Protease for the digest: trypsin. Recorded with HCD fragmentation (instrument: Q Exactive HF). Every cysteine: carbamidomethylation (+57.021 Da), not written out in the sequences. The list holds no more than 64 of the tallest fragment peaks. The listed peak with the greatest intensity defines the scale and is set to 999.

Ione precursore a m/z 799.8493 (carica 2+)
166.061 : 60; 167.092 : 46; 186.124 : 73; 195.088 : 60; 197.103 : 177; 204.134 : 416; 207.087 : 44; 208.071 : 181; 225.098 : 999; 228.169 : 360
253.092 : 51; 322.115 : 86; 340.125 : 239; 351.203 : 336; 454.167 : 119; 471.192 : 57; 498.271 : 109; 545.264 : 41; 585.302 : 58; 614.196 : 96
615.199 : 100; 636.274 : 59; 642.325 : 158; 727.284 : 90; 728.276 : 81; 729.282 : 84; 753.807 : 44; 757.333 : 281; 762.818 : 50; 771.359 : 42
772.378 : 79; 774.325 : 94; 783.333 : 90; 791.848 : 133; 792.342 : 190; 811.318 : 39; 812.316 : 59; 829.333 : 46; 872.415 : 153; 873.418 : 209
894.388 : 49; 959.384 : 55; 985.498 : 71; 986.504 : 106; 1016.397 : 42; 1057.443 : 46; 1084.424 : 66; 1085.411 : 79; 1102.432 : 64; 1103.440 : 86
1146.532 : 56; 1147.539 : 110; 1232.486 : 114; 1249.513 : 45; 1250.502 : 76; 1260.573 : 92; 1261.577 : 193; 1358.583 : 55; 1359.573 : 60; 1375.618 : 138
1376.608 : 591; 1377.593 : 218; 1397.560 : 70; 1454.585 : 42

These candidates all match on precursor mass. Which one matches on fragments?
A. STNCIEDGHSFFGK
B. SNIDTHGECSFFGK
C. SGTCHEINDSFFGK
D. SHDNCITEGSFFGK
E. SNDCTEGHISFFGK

SHDNCITEGSFFGK (D). b and y ions matched: 4 for A, 4 for B, 4 for C, 13 for D and 4 for E.

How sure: 0.99
Identified fragments: b2 at 225.098 | y2 at 204.134 | y3 at 351.203 | b3 at 340.125 | a2 at 197.103 | y6 at 642.325 | y8 at 872.415 | b4 at 454.167 | y4 at 498.271 | b5 at 614.196 | b6 at 727.284 | b3-H2O at 322.115 | y2-H2O at 186.124 | y9 at 985.498 | y5 at 585.302 | b2-H2O at 207.087 | y7 at 771.359